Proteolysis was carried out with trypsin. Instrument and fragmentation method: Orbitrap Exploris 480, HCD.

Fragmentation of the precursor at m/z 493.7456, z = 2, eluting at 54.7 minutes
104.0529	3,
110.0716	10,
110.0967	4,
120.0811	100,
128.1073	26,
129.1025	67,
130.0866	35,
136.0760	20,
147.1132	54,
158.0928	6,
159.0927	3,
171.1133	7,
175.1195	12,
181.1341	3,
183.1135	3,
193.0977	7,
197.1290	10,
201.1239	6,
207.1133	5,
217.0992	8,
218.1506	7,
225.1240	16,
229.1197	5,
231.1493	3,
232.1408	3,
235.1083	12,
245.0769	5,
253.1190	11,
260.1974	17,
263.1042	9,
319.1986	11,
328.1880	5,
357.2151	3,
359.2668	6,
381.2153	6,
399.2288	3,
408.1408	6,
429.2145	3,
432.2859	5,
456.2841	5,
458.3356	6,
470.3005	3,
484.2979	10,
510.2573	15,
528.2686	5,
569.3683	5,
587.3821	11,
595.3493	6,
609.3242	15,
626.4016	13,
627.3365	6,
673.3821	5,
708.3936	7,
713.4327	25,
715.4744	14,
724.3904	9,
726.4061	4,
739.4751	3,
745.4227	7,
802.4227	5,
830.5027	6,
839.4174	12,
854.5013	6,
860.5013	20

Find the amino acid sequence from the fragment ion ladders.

Neutral precursor mass: 985.477 Da, from m/z 493.7456 at charge 2+.

y ladder as read from the C-terminus, with water plus a proton (19.018) as the base:
y1 147.1132: +128.0954 = K
y2 218.1506: +71.0374 = A
y3 319.1986: +101.0480 = T
y4 432.2859: +113.0873 = L/I
y5 595.3493: +163.0634 = Y
y6 724.3904: +129.0411 = E
y7 839.4174: +115.0270 = D
The last y ion falls 147.07 short of MH+, which corresponds to F

The peptide matched here is FDEYLTAK; its mass is calculated as 985.476 Da. The mass differences alone cannot distinguish L from I.

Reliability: 0.99
Interpreted peaks:
m/z 120.0811: immonium F
m/z 129.1025: y1-H2O
m/z 130.0866: y1-NH3
m/z 136.0760: immonium Y
m/z 147.1132: y1
m/z 201.1239: y2-NH3
m/z 218.1506: y2
m/z 235.1083: a2
m/z 263.1042: b2
m/z 319.1986: y3
m/z 408.1408: int. DEY
m/z 432.2859: y4
m/z 595.3493: y5
m/z 724.3904: y6
m/z 839.4174: y7